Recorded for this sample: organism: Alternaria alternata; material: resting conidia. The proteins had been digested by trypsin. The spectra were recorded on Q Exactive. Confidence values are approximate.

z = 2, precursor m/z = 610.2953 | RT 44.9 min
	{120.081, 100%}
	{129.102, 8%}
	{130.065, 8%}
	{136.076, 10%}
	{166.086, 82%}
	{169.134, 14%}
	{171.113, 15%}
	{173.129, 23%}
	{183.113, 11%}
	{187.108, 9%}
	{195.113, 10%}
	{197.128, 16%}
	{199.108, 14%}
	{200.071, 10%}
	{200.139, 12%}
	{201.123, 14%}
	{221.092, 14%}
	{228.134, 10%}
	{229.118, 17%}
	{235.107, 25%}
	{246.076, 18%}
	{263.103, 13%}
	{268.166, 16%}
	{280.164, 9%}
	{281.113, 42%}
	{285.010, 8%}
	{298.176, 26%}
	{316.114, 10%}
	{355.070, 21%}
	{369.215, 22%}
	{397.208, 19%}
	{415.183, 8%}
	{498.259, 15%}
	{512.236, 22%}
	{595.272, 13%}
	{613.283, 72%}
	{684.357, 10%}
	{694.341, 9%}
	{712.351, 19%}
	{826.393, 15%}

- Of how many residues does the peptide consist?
  It has 11 residues.

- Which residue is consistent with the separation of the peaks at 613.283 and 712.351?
  Gap of 99.068 observed, consistent with residue mass 99.068 for valine (V).

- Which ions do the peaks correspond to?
  y1+: 166.086
y2+: 281.113
b2+: 199.108
b3+: 298.176
b4+: 369.215
b5+: 498.259
b6+: 613.283
b7+: 712.351
b8+: 826.393
y2-H2O+: 263.103
b3-H2O+: 280.164
b6-H2O+: 595.272
b7-H2O+: 694.341
a2+: 171.113
a7+: 684.357
int(PV-CO): 169.134
int(PV): 197.128
int(NI-CO): 200.139
int(ID-CO): 201.123
int(NI): 228.134
int(ID): 229.118
int(PVA): 268.166
int(AED): 316.114
int(PVAE): 397.208
int(VAED): 415.183
int(PVAED): 512.236
imm(F): 120.081

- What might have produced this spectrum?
  * TPVAEDVNIDF (almost certain, 99%)

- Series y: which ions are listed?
  y1 and y2.

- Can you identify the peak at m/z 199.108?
  m/z 199.108 = b2+; the first 2 residues (TP), charge 1+.

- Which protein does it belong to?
  AAA ATPase (AA0117_g7251, A0A177DV76, Alternaria alternata), residues 682 to 692.